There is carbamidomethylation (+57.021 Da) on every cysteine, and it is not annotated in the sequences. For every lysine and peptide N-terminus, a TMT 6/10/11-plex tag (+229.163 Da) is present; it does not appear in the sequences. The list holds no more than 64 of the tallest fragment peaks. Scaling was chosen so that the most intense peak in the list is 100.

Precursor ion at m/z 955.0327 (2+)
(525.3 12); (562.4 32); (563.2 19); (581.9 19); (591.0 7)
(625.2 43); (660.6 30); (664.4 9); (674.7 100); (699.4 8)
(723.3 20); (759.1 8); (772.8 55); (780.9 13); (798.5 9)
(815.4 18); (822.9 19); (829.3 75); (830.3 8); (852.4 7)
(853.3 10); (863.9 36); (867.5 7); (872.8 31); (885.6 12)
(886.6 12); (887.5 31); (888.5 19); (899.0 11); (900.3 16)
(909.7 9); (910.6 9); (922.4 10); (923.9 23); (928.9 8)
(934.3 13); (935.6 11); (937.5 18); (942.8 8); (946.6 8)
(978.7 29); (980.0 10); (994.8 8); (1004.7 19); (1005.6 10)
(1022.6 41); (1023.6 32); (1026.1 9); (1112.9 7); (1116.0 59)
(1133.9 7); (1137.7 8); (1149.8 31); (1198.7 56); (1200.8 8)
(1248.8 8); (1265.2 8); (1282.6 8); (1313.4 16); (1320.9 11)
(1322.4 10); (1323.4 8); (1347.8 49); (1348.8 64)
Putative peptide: VGEALVSHPEVPVISF (99%)
Mods: only the fixed ones
Formula: C86[13C]4H142N19[15N]O25
Theoretical neutral mass: 1908.0560 Da
Precursor error: -2.7 ppm
Explained intensity: 28%
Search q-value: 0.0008
Peak assignments: y5 562.4, y8 887.5, b5 699.4, b6 798.5, b7 885.6, b8 1022.6, b10 1248.8, b11 1347.8, b11^2 674.7, b7-H2O 867.5, b8-H2O 1004.7, y8 M+1 888.5, b8-H2O M+1 1005.6, b8 M+1 1023.6

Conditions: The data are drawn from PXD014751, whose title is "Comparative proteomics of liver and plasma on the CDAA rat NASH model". Species of origin: Rattus norvegicus. Conditions of this sample: strain: Han Wistar (RjHan:WI); time: 12 weeks on diet; diet: CDAA and CSAA animals mixed in one TMT plex. Protein digestion was performed with trypsin. Tandem mass spectra were obtained on Orbitrap Fusion Lumos by means of CID fragmentation. Low-resolution MS/MS; allow 0.5 m/z on fragment masses.